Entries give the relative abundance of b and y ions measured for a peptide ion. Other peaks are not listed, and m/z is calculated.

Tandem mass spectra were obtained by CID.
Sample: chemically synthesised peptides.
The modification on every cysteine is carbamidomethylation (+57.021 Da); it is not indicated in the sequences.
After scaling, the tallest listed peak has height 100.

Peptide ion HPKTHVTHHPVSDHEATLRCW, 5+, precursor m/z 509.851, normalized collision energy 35
205.10	1	y1
235.12	9	b2
301.16	3	b5++
350.70	7	b6++
359.19	19	b9+++
365.13	3	y2
368.18	9	y5++
396.51	13	y9+++
401.22	7	b7++
403.70	22	y6++
424.56	7	b11+++
453.57	81	b12+++
464.26	3	b4
468.22	4	y7++
469.75	48	b8++
521.23	13	y3
536.75	19	y8++
537.60	28	b14+++
538.28	100	b9++
580.62	10	b15+++
582.27	4	y14+++
586.81	12	b10++
594.27	10	y9++
601.32	1	b5
604.30	9	b16+++
615.95	12	y15+++
634.31	16	y4
636.34	1	b11++
637.78	13	y10++
637.98	13	b17+++
648.98	6	y16+++
687.32	6	y11++
694.66	3	y17+++
728.34	10	y18+++
735.36	64	y5
737.37	29	b13++
801.44	4	b7
804.37	3	y13++
806.40	26	y6
935.44	3	y7
938.50	4	b8

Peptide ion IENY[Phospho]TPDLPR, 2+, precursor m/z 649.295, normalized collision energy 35
243.13	18	b2
272.17	24	y2
299.17	1	y5++
349.70	3	y6++
357.18	11	b3
385.26	23	y3
471.21	8	y7++
500.28	4	y4
528.23	64	y8++
592.75	30	y9++
597.34	100	y5
600.21	61	b4
698.38	58	y6
701.25	24	b5
798.31	3	b6
913.33	16	b7
941.41	32	y7
1026.42	17	b8
1055.46	81	y8
1123.47	6	b9
1184.50	1	y9

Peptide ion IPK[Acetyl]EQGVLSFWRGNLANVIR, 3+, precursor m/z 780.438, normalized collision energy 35
381.25	12	b3
510.29	6	b4
716.89	12	y12++
773.44	24	y13++
851.48	65	y15++
907.52	12	b8
915.51	82	y16++
980.03	65	y17++
1065.08	100	y18++
1113.61	24	y19++

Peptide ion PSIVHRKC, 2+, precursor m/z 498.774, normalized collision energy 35
179.05	8	y1
185.09	8	b2
298.18	16	b3
300.66	5	y4++
307.14	6	y2
350.19	6	y5++
397.24	10	b4
406.73	30	y6++
409.75	100	b7++
450.25	42	y7++
463.24	41	y3
534.30	10	b5
600.30	51	y4
690.40	6	b6
699.37	49	y5
812.46	10	y6
818.50	11	b7
899.49	3	y7

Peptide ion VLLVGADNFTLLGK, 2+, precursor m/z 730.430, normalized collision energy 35
213.16	4	b2
317.22	7	y3
326.24	18	b3
425.31	12	b4
430.30	5	y4
454.25	4	y8++
482.33	4	b5
531.35	6	y5
553.37	5	b6
567.81	11	y11++
624.35	49	y12++
668.40	3	b7
678.42	4	y6
680.90	3	y13++
782.44	1	b8
792.46	6	y7
907.49	18	y8
929.51	3	b9
978.53	18	y9
1030.56	4	b10
1035.55	100	y10
1134.62	32	y11
1143.64	9	b11
1247.70	9	y12
1256.72	20	b12
1313.75	2	b13

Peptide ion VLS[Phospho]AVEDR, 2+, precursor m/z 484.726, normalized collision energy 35
175.12	2	y1
213.16	9	b2
290.15	4	y2
380.16	3	b3
419.19	11	y3
435.19	100	y7++
451.20	3	b4
518.26	7	y4
550.26	2	b5
589.29	5	y5
756.29	24	y6

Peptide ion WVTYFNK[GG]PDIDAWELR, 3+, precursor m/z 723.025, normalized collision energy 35
286.15	54	b2
288.20	23	y2
302.17	1	y4++
387.20	20	b3
395.20	3	y6++
417.25	25	y3
451.74	6	y7++
509.25	6	y8++
527.26	12	b7++
550.27	7	b4
557.78	100	y9++
575.79	4	b8++
603.32	55	y4
633.30	12	b9++
674.36	53	y5
678.85	32	y10++
689.84	8	b10++
697.33	17	b5
735.87	30	y11++
747.36	11	b11++
782.88	8	b12++
789.39	71	y6
809.40	63	y12++
811.38	14	b6
875.91	5	b13++
902.47	35	y7
940.44	9	b14++
990.99	41	y15++
996.98	3	b15++
1017.50	14	y8
1053.52	40	b7
1114.55	94	y9
1265.59	2	b9
1356.69	2	y10
1493.71	1	b11

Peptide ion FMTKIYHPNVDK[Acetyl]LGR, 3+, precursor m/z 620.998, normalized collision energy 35
232.14	3	y2
279.12	6	b2
311.18	2	b5++
345.22	4	y3
380.16	4	b3
422.24	1	y7++
461.24	5	b7++
470.76	85	y8++
508.26	2	b4
515.33	15	y4
539.29	7	y9++
566.78	9	b9++
630.36	13	y5
673.83	8	b11++
677.37	14	y11++
729.43	15	y6
741.41	22	y12++
758.88	1	b12++
784.41	3	b6
791.94	100	y13++
815.43	2	b13++
843.47	8	y7
857.46	9	y14++
921.47	53	b7
940.52	21	y8
1077.58	1	y9

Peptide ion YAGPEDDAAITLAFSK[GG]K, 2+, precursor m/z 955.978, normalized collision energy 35
389.18	12	b4
476.28	26	y3
518.22	4	b5
546.82	2	y9++
623.35	47	y4
633.25	8	b6
694.39	62	y5
697.37	1	y12++
748.28	9	b7
761.89	2	y13++
807.47	31	y6
810.42	29	y14++
819.32	7	b8
838.93	82	y15++
874.45	11	y16++
882.93	1	b16++
890.35	23	b9
908.52	100	y7
1003.44	20	b10
1021.60	39	y8
1092.64	28	y9
1104.48	7	b11
1163.68	25	y10
1217.57	10	b12
1278.71	22	y11
1288.61	11	b13
1393.73	12	y12
1435.67	6	b14
1522.71	3	b15
1619.83	2	y14
1676.85	2	y15

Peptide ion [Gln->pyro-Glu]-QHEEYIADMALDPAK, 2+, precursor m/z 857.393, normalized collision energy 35
249.10	5	b2
315.20	27	y3
378.14	14	b3
430.23	15	y4
485.20	2	b8++
507.18	45	b4
543.31	8	y5
614.35	16	y6
642.78	17	b11++
668.83	10	y12++
670.25	89	b5
700.30	3	b12++
745.39	28	y7
783.33	47	b6
784.34	15	b14++
801.88	4	y14++
931.46	100	y9
969.39	28	b8
1044.54	62	y10
1100.44	11	b9
1171.47	23	b10
1207.60	35	y11
1284.56	13	b11
1336.65	12	y12
1399.58	28	b12
1465.69	9	y13
1567.67	3	b14

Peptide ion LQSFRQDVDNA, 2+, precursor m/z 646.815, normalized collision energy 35
242.15	15	b2
319.12	24	y3
329.18	6	b3
418.19	12	y4
438.22	3	b7++
476.25	3	b4
482.73	27	y8++
487.76	9	b8++
526.24	6	y9++
533.22	12	y5
545.27	18	b9++
590.27	12	y10++
602.29	100	b10++
632.35	18	b5
760.41	6	b6
817.38	9	y7
875.44	21	b7
964.45	12	y8
974.51	94	b8
1051.48	58	y9
1089.53	15	b9

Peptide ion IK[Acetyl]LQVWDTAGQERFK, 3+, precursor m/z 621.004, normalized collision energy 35
284.20	8	b2
397.28	3	b3
450.28	1	y3
468.75	4	y8++
668.84	5	y11++
732.87	7	y12++
764.40	3	y6
789.41	100	y13++
874.46	15	y14++
936.49	2	y8

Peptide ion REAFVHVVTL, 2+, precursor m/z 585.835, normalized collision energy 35
233.15	6	y2
332.22	3	y3
357.19	3	b3
370.70	49	b6++
420.23	100	b7++
431.29	1	y4
469.76	94	b8++
504.26	2	b4
520.29	48	b9++
568.35	11	y5
603.32	11	b5
740.38	12	b6
839.45	15	b7
938.52	6	b8

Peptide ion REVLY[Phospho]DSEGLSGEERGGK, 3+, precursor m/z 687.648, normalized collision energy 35
209.13	2	y4++
249.66	2	b4++
261.16	5	y3
273.65	4	y5++
286.15	13	b2
338.17	3	y6++
366.69	12	y7++
371.17	4	b5++
385.22	8	b3
410.20	31	y8++
417.26	11	y4
428.68	5	b6++
466.74	12	y9++
472.20	9	b7++
495.25	47	y10++
498.30	19	b4
536.72	6	b8++
546.30	23	y5
559.78	16	y11++
565.23	23	b9++
603.29	68	y12++
621.77	4	b10++
660.80	43	y13++
665.29	27	b11++
675.34	61	y6
732.36	45	y7
741.33	14	b5
758.32	6	b13++
782.32	4	y14++
819.40	100	y8
822.84	2	b14++
838.86	19	y15++
856.36	50	b6
888.40	20	y16++
900.89	16	b15++
929.40	10	b16++
932.48	6	y9
943.39	14	b7
952.92	5	y17++
957.92	33	b17++
989.50	19	y10
1072.43	27	b8
1118.54	3	y11
1129.46	54	b9
1205.58	3	y12
1242.54	20	b10
1320.60	1	y13
1329.57	1	b11